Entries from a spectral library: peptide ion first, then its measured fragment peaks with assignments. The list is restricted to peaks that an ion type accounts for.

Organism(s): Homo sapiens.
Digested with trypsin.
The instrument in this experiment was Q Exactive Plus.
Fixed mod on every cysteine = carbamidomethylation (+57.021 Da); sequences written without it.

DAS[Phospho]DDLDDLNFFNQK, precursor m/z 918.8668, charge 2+
moz=120.081 y=45 annotation=imm(F)
moz=129.101 y=34 annotation=y1-H2O
moz=130.085 y=20 annotation=y1-NH3
moz=147.112 y=22 annotation=y1
moz=159.078 y=25 annotation=a2
moz=187.071 y=19 annotation=b2
moz=228.133 y=23 annotation=int. LN
moz=243.108 y=11 annotation=int. NQ
moz=256.091 y=20 annotation=b3-H3PO4
moz=258.144 y=45 annotation=y2-NH3
moz=262.118 y=19 annotation=int. NF
moz=275.171 y=20 annotation=y2
moz=344.143 y=11 annotation=int. DDL
moz=371.120 y=37 annotation=b4-H3PO4
moz=372.186 y=34 annotation=y3-NH3
moz=389.213 y=86 annotation=y3
moz=486.145 y=57 annotation=b5-H3PO4
moz=519.258 y=10 annotation=y4-NH3
moz=536.282 y=86 annotation=y4
moz=599.229 y=50 annotation=b6-H3PO4
moz=683.350 y=76 annotation=y5
moz=714.255 y=10 annotation=b7-H3PO4
moz=797.393 y=94 annotation=y6
moz=829.284 y=13 annotation=b8-H3PO4
moz=910.476 y=48 annotation=y7
moz=1025.504 y=52 annotation=y8
moz=1123.511 y=25 annotation=y9-NH3
moz=1140.525 y=100 annotation=y9
moz=1253.603 y=35 annotation=y10
Assignment confidence: firm, 99%